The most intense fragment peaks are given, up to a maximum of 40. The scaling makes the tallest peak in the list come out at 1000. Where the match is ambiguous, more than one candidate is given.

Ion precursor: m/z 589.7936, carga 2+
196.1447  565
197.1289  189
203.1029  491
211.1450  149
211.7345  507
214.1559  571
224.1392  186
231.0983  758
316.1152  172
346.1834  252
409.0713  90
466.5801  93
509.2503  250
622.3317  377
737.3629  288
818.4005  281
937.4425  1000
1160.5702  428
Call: QIAEDIYGNR (0.99)
Elemental formula: C50H79N15O18
Monoisotopic mass: 1177.5728 Da
Explained intensity: 47%
Protein: Uncharacterized oxidoreductase YuxG (yuxG, P40747)
Residues: 148-157
Neutral mass: 1177.573 Da
Residues whose order the peaks leave open: Q1-I2, A3-E4, G8-R10
Peak assignments:
a2	214.1559
b2-H2O	224.1392
int(AED)	316.1152
y3	346.1834
y4	509.2503
y5	622.3317
y6	737.3629
y8	937.4425

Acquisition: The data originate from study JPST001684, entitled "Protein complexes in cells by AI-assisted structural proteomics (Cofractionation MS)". Material from Bacillus subtilis subsp. subtilis str. 168 was analysed. Conditions of this sample: strain: 168. Enzyme used for proteolysis: trypsin. The mass spectrometer was Q Exactive.